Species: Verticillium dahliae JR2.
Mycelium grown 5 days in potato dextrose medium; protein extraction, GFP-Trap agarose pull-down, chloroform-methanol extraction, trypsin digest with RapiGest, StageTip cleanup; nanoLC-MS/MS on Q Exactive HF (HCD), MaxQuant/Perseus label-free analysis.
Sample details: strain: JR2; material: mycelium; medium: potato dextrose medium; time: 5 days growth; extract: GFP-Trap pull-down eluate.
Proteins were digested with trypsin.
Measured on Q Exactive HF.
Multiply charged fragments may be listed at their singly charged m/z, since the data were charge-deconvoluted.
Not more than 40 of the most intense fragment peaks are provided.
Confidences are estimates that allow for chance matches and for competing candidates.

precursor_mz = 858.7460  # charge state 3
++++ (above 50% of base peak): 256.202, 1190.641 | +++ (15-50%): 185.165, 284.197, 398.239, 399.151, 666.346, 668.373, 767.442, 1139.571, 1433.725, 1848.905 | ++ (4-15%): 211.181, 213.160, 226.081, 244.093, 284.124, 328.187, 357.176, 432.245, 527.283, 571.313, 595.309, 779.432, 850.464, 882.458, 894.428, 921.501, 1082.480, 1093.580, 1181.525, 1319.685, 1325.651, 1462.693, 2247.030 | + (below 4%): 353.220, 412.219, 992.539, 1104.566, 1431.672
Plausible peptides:
#1 VLDPADDPFAAHWGAEDVPPVREA: 90%
Modifications: none | Formula: C116H168N30O37 | Monoisotopic mass: 2573.2187 Da | Error: -1.0 ppm | Precursor neutral mass: 2573.216 Da | Termini: one end was not made by the enzyme
Annotated peaks:
668.373 y6+
185.165 a2+
1848.905 y17+
399.151 internal-DPAD
767.442 y7+
1139.571 y11+
213.160 b2+
328.187 b3+
2247.030 y21+
1325.651 y12+
284.124 internal-DPA
1181.525 y22++
1462.693 y13+
571.313 y5+
882.458 y8+